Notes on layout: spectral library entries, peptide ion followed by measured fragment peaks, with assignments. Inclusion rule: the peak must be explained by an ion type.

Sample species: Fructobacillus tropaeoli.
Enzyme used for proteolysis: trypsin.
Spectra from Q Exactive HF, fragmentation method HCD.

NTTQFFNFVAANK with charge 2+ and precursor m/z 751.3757
72.081=2690 (immonium V)
74.061=10000 (immonium T)
84.045=1237 (immonium Q-NH3)
84.081=1075 (immonium K-NH3)
87.056=1578 (a1)
101.071=2048 (immonium Q)
120.081=2485 (immonium F)
129.102=4304 (y1-H2O)
130.086=978 (y1-NH3)
143.081=3008 (int(AA))
147.113=2566 (y1)
185.092=1283 (int(TT-H2O))
186.087=871 (int(AN))
188.103=6465 (a2)
198.087=1906 (b2-H2O)
199.070=837 (b2-NH3)
203.103=562 (int(TT))
212.102=1219 (int(TQ-H2O))
216.098=9150 (b2)
230.113=4319 (int(TQ))
243.145=511 (y2-H2O)
244.129=1454 (y2-NH3)
261.156=3806 (y2)
262.117=1772 (int(FN))
276.133=941 (int(QF))
299.135=3074 (b3-H2O)
332.193=3760 (y3)
361.187=826 (int(NFV))
377.180=1199 (int(TQF))
403.230=7051 (y4)
409.185=2477 (int(FFN))
427.194=1460 (b4-H2O)
428.180=683 (b4-NH3)
445.201=583 (b4)
502.298=1605 (y5)
592.268=529 (b5)
649.368=804 (y6)
763.410=1019 (y7)
Conf.: 0.99

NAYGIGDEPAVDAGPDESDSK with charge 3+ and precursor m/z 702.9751
70.066=8115 (immonium P)
72.081=10000 (immonium V)
84.081=354 (immonium K-NH3)
86.097=3774 (immonium L/I)
87.056=497 (a1)
88.040=748 (immonium D)
102.055=558 (immonium E)
127.087=520 (int(GP-CO))
129.103=618 (y1-H2O)
130.086=341 (y1-NH3)
136.076=2734 (immonium Y)
141.102=746 (int(PA-CO))
143.118=567 (int(GI-CO))
147.113=807 (y1)
155.081=326 (int(GP))
158.092=2527 (a2)
159.077=606 (int(DA-CO))
169.097=1758 (int(PA))
171.112=384 (int(GI))
173.056=318 (int(GD))
186.087=2086 (b2)
187.071=592 (int(DA))
213.087=407 (int(PD))
215.102=914 (int(VD))
216.134=254 (y2-H2O)
234.144=1973 (y2)
244.093=342 (int(DAG))
245.076=259 (int(DE))
268.165=417 (int(PAV))
270.109=397 (int(GPD))
286.139=448 (int(IGD))
332.122=289 (b3-NH3)
342.129=427 (int(DEP))
349.148=1440 (b3)
383.192=1953 (int(PAVD))
389.162=556 (y7^2+)
406.171=1272 (b4)
436.203=975 (y4)
519.253=545 (b5)
544.189=394 (int(PDESD))
565.250=583 (y5)
680.273=352 (y6)
777.326=674 (y7)
820.341=309 (b8)
834.343=564 (y8)
Conf.: 0.99

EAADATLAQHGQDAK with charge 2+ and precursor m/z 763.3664
84.046=591 (immonium E-H2O)
84.081=2421 (immonium K-NH3)
86.097=823 (immonium L/I)
102.056=928 (a1)
129.102=3997 (y1-H2O)
130.086=2771 (y1-NH3)
147.113=4224 (y1)
173.092=5488 (a2)
183.076=3447 (b2-H2O)
187.071=3035 (int(AD))
200.139=1139 (y2-H2O)
201.087=7183 (b2)
218.150=10000 (y2)
254.113=2013 (b3-H2O)
258.108=2700 (int(AAD))
270.110=892 (int(DAT-H2O))
272.123=1664 (b3)
288.119=962 (int(DAT))
329.143=665 (int(AADA))
333.176=1805 (y3)
359.156=1328 (a4)
369.141=4568 (b4-H2O)
387.153=2776 (b4)
430.195=876 (a5)
438.172=1178 (int(HGQD))
440.178=1866 (b5-H2O)
458.183=1245 (b5)
518.257=4211 (y5)
541.227=2219 (b6-H2O)
559.236=1067 (b6)
654.306=810 (b7-H2O)
655.318=3999 (y6)
725.350=768 (b8-H2O)
766.352=1014 (y7-NH3)
854.413=1387 (y8)
Conf.: 0.99